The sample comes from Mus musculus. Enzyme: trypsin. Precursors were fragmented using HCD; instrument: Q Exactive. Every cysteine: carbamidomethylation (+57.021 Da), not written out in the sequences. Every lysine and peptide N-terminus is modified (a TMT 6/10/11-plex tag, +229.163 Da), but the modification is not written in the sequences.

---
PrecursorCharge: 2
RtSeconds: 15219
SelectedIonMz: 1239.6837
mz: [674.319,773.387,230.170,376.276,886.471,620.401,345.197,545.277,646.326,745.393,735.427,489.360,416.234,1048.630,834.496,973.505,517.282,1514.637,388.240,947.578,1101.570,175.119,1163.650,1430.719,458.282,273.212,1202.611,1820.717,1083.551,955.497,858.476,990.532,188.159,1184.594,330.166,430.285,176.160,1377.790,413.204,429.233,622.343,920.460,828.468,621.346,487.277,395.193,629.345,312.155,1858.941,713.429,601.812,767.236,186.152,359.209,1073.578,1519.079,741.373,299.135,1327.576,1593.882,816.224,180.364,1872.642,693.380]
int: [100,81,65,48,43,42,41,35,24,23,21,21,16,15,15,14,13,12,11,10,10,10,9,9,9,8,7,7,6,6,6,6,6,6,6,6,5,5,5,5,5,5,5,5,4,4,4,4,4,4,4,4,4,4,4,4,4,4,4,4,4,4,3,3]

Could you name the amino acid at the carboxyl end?
The residue is lysine (K).

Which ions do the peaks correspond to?
y1 +K 376.276, y2 +I 489.360, y3 +M 620.401, y4 +D 735.427, y5 +V 834.496, y6 +I 947.578, y7 +T 1048.630, y8 +D 1163.650, y10 +TI 1377.790, b1 +D 345.197, b2 +A 416.234, b3 +E 545.277, b4 +E 674.319, b5 +V 773.387, b6 +I 886.471, b7 +S 973.505, b8 +Q 1101.570, b9 +T 1202.611, b11 +ID 1430.719, b15 1858.941, b7-H2O 955.497, b8-H2O 1083.551, b9-H2O 1184.594, a2 388.240, a3 517.282, a4 646.326, a5 745.393, a6 858.476, a8 1073.578, TID-H2O internal 312.155, TID internal 330.166, EVIS internal 429.233, intact tag 230.170

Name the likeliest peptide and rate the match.
DAEEVISQTIDTIVDMIK [90%]

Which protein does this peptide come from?
Collagen alpha-1(VI) chain (Col6a1, Q04857), residues 222 to 239.

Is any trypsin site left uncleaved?
Zero missed sites.

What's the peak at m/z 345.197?
m/z 345.197 corresponds to b1, i.e. the first residue (D), charge 1+.